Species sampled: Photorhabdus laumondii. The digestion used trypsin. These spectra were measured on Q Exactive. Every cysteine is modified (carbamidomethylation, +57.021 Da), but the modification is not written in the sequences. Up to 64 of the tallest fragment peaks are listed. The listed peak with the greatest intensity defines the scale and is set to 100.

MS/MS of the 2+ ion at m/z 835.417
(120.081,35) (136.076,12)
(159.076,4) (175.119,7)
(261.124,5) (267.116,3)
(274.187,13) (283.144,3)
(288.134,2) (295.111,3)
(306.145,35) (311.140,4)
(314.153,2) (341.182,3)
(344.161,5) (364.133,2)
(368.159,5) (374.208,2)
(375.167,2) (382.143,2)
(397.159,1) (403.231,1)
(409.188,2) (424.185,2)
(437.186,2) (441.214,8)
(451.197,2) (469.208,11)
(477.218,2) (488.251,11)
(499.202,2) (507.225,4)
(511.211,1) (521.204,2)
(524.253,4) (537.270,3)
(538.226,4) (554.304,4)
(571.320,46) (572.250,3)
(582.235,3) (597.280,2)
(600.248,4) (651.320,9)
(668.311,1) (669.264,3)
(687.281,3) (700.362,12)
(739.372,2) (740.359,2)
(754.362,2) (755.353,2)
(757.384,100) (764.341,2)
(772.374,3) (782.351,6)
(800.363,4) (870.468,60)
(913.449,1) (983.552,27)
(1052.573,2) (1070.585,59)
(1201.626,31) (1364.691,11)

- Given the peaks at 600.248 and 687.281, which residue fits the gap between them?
  The observed gap, 87.033, agrees with the residue mass of serine (S), 87.032.

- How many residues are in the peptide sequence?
  It has 15 residues.

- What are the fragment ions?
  [(175.119, "y1"), (274.187, "y2"), (403.231, "y3"), (571.320, "y5"), (700.362, "y6"), (757.384, "y7"), (870.468, "y8"), (983.552, "y9"), (1070.585, "y10"), (1201.626, "y11"), (1364.691, "y12"), (159.076, "b2"), (306.145, "b3"), (469.208, "b4"), (600.248, "b5"), (687.281, "b6"), (800.363, "b7"), (913.449, "b8"), (739.372, "y7-H2O"), (740.359, "y7-NH3"), (1052.573, "y10-H2O"), (288.134, "b3-H2O"), (451.197, "b4-H2O"), (582.235, "b5-H2O"), (669.264, "b6-H2O"), (782.351, "b7-H2O"), (441.214, "a4"), (572.250, "a5"), (772.374, "a7"), (267.116, "int(YM-CO)"), (283.144, "int(FY-CO)"), (295.111, "int(YM)"), (311.140, "int(FY)"), (364.133, "int(YMS-H2O)"), (368.159, "int(GFY)"), (382.143, "int(YMS)"), (499.202, "int(GFYM)"), (120.081, "imm F"), (136.076, "imm Y")]

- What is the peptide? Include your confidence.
  * TGFYMSLIGEPAEVR: 99%

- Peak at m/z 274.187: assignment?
  Peak at m/z 274.187, assigned y2: the last 2 residues (VR), charge 1+.

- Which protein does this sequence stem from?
  S-ribosylhomocysteine lyase (luxS, Q8KM01), residues 85 to 99.